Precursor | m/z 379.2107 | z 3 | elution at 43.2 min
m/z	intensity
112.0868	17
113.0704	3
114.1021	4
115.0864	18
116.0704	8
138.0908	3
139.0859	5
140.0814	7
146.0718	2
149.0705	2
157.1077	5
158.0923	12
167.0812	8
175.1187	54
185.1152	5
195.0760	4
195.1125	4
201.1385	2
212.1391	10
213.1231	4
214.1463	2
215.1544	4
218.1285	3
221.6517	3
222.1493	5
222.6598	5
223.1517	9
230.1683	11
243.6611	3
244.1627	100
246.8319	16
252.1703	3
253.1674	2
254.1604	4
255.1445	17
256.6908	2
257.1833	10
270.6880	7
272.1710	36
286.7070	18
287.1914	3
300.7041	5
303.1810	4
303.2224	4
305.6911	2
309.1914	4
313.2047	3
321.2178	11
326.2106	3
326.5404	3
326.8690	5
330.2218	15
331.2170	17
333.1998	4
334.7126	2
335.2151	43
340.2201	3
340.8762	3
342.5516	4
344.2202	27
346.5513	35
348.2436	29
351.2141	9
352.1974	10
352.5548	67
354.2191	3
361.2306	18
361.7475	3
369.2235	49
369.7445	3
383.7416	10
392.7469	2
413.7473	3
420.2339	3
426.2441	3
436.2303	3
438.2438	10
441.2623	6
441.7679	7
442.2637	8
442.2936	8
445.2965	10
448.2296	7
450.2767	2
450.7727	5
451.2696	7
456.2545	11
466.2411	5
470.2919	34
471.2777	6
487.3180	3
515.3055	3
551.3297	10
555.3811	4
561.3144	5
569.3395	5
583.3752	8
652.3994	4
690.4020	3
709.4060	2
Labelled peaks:
175.1187  y1 +R
272.1710  y2 +P
369.2235  y3 +P
185.1152  y3 2+
331.2170  b1 +(+229.16)-T
487.3180  b2 +R
244.1627  b2 2+
300.7041  b3 2+ +L
157.1077  y1-H2O
158.0923  y1-NH3
254.1604  y2-H2O
255.1445  y2-NH3
351.2141  y3-H2O
352.1974  y3-NH3
438.2438  y4-H3PO4
551.3297  y5-H3PO4
354.2191  y6-H3PO4 2+
470.2919  b2-NH3
583.3752  b3-NH3
335.2151  b4-H3PO4 2+
383.7416  b5-H3PO4 2+
303.2224  a1
346.5513  prec-H3PO4 3+
195.1125  internal PP
112.0868  immonium R-NH3
230.1683  whole tag
Proposed peptide: (+229.16)-TRLS(+79.97)PPR
Assignment confidence: 0.99
Other contenders: none
Modified residues: a TMT 6/10/11-plex tag on the N-terminus and phosphorylation on S4
Molecular formula: C43[13C]4H84N14[15N]O15P
Precursor mass error: -0.9 ppm
Source protein: RNA-binding protein 14 (RBM14, Q96PK6)
Taxon: Homo sapiens
Precursor neutral mass: 1134.610 Da
Order not fixed by the main ion series: none

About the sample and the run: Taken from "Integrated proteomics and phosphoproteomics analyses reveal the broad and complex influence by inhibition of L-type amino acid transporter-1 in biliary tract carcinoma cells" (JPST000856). The sample was sourced from Homo sapiens. Recorded for this sample: strain: HuCCT1; material: biliary tract cancer cells; extract: IMAC phosphopeptide enrichment. The protease here was trypsin. MS instrument: Q Exactive.